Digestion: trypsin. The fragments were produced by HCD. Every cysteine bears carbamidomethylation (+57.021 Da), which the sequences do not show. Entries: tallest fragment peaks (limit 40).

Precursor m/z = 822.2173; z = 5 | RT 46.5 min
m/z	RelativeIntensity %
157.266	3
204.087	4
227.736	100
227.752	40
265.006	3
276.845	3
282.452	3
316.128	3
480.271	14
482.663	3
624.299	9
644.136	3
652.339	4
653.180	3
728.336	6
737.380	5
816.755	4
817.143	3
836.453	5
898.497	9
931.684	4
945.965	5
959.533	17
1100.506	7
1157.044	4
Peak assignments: 480.271 y8^2, 652.339 y5, 959.533 y8, 1100.506 b21^2, 1157.044 b22^2
Possible sequences:
#1 SQQQKPEEEAVSSSQSPAATEIPGPLGSDLVPPLPFFNK, 0.60
Precursor neutral mass: 4106.050 Da